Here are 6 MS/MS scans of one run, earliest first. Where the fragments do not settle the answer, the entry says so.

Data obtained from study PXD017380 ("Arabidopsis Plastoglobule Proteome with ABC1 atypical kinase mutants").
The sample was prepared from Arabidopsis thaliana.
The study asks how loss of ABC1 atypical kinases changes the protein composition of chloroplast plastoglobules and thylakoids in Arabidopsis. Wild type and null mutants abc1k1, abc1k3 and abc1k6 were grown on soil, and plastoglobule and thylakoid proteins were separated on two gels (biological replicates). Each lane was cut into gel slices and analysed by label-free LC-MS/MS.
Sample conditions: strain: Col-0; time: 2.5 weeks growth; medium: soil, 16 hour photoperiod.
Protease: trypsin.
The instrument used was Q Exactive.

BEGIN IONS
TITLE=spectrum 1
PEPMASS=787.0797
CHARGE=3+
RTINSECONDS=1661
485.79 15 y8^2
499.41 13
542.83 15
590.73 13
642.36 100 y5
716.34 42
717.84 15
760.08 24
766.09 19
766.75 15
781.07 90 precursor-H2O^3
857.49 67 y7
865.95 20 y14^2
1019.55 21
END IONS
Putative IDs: {"EKEIEM(ox)QKEDLLSKPEQIR": 0.60}
Neutral mass: 2358.217 Da

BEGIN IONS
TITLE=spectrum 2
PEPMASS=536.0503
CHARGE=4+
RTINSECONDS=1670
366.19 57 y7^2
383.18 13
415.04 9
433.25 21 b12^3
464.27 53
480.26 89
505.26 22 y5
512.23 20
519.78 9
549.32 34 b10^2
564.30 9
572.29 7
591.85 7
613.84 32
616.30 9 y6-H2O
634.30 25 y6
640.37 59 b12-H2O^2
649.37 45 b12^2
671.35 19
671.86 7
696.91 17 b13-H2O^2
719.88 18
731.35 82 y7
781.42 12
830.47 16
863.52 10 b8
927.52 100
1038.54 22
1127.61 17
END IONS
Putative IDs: {"KILTAAQHPHLSIPETEAGK": 0.90}
Modified residues: none; Calculated monoisotopic mass: 2140.1641 Da; Error: +3.8 ppm; Cleavages seen: 6 of 19; Neutral mass: 2140.172 Da

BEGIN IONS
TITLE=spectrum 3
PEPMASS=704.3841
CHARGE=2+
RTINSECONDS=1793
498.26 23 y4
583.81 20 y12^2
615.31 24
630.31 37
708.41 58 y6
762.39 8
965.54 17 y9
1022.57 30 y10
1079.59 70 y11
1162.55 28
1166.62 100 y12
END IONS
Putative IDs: {"AGISGGGSLPIHVDK": 0.90}
Modified residues: none; Calculated monoisotopic mass: 1406.7518 Da; Error: +1.3 ppm; Cleavages seen: 6 of 14; Neutral mass: 1406.754 Da

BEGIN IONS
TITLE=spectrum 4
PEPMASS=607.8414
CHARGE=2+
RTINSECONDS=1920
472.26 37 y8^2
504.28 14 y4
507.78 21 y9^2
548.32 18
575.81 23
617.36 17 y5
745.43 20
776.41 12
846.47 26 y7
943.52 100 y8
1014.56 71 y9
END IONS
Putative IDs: {"TVAPTQILSER": 0.99}
Modified residues: none; Calculated monoisotopic mass: 1213.6667 Da; Error: +1.3 ppm; Cleavages seen: 5 of 10; Neutral mass: 1213.668 Da

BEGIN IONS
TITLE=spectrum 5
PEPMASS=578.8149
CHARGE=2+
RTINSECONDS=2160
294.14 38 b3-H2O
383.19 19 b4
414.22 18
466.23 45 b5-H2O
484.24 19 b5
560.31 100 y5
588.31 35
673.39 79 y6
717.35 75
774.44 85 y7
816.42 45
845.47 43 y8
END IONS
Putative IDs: {"(pyro)-QTVATLGENIK": 0.90}
Modified residues: cyclisation to pyroglutamate on the N-terminus; Calculated monoisotopic mass: 1155.6136 Da; Error: +1.5 ppm; Cleavages seen: 4 of 10; Neutral mass: 1155.615 Da

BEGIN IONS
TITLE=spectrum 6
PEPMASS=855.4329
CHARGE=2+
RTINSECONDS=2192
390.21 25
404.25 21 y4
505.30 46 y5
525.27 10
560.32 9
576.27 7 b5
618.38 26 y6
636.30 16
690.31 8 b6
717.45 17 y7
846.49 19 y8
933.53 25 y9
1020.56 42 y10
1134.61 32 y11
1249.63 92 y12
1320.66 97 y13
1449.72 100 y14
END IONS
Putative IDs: {"FLEADNSSEVLTGISK": 0.99}
Modified residues: none; Calculated monoisotopic mass: 1708.8519 Da; Error: -0.4 ppm; Cleavages seen: 11 of 15; Neutral mass: 1708.851 Da